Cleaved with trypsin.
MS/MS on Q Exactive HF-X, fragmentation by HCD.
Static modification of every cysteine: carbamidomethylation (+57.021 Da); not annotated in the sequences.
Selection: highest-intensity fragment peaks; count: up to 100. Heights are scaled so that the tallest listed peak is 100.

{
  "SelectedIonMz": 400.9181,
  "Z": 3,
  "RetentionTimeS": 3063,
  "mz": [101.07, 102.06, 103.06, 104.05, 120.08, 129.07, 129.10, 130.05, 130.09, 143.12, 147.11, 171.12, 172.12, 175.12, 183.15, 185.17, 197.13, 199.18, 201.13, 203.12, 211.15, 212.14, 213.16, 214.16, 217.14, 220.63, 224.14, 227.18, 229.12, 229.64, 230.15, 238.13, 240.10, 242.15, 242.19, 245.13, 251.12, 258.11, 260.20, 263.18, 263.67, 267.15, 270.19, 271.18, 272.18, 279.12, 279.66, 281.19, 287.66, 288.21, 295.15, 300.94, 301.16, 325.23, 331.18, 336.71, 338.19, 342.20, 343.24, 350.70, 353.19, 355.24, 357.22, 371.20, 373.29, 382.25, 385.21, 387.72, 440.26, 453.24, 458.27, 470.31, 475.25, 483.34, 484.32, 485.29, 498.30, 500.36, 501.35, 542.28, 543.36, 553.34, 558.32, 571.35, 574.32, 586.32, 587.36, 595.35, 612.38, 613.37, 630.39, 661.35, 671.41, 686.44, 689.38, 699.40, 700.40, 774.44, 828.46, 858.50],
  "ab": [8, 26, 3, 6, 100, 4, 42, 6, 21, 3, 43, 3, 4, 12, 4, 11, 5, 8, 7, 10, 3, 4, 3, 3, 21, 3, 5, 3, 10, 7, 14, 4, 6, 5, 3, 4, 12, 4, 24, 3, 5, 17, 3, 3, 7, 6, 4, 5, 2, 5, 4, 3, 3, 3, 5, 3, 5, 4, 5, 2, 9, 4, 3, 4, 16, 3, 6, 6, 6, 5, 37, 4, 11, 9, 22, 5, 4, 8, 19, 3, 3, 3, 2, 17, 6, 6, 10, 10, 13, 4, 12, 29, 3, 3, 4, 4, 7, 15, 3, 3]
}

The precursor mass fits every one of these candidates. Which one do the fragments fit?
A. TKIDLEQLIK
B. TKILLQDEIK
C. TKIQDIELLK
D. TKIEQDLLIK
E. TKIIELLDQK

(A)
Matches among the b and y ions: 13 for A, 6 for B, 10 for C, 8 for D and 5 for E.

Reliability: secure
Peak labels: 147.11 -> y1, 260.20 -> y2, 373.29 -> y3, 501.35 -> y4, 630.39 -> y5, 858.50 -> y7, 230.15 -> b2, 343.24 -> b3, 458.27 -> b4, 229.64 -> b4(2+), 571.35 -> b5, 700.40 -> b6, 350.70 -> b6(2+), 828.46 -> b7, 129.10 -> y1-H2O, 130.09 -> y1-NH3, 242.19 -> y2-H2O, 483.34 -> y4-H2O, 484.32 -> y4-NH3, 612.38 -> y5-H2O, 613.37 -> y5-NH3, 212.14 -> b2-H2O, 325.23 -> b3-H2O, 440.26 -> b4-H2O, 220.63 -> b4-H2O(2+), 553.34 -> b5-H2O, 353.19 -> int LEQ-H2O, 355.24 -> int QLI, 357.22 -> int KID, 371.20 -> int LEQ, 470.31 -> int KIDL, 101.07 -> immonium Q, 102.06 -> immonium E